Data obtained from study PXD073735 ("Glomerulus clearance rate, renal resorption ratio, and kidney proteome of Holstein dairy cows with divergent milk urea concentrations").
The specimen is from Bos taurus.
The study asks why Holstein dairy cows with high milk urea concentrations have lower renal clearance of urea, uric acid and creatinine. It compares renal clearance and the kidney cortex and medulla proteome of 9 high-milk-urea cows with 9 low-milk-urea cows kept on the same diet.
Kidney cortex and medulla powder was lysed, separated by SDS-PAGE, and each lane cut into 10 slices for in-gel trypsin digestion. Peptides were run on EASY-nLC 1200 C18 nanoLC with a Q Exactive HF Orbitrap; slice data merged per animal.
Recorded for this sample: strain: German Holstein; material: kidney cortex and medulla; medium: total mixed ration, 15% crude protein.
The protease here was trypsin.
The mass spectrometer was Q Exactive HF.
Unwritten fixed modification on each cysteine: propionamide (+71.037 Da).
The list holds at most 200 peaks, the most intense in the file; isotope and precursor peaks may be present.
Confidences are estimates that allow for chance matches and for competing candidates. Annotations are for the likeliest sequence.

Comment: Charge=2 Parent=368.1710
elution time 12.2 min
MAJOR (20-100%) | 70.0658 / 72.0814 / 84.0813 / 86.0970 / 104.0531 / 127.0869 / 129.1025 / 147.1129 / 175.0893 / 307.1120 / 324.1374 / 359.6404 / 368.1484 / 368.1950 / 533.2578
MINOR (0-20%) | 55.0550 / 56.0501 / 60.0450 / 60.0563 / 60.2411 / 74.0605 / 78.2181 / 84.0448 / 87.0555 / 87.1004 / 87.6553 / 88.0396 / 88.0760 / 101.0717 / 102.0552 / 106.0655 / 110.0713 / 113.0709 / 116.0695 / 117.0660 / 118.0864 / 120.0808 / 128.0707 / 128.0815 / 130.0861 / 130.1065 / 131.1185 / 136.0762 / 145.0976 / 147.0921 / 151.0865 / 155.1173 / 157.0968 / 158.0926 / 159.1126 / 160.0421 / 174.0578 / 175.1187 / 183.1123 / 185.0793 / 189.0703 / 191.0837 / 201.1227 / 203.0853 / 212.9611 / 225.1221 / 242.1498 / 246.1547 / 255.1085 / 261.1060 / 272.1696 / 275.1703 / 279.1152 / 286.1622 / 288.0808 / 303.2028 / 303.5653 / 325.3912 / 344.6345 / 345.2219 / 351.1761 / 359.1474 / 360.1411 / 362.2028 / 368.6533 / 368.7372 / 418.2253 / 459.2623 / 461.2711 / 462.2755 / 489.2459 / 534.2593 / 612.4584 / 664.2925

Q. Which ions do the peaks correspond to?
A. 147.11 is y1 +K, 303.20 is y3 +GV, 418.23 is y4 +D, 533.26 is y5 +D, 664.29 is y6 +M, 203.09 is b2 +AM, 129.10 is y1-H2O, 130.09 is y1-NH3, 324.14 is y6-NH3^2, 175.09 is a2, 288.08 is internal-DDG, 72.08 is Imm-V, 84.08 is Imm-K-NH3, 88.04 is Imm-D, 104.05 is Imm-M, 130.11 is y1-H2O 13C, 534.26 is y5 13C

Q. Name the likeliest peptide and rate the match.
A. {"AMDDGVK": "98%"}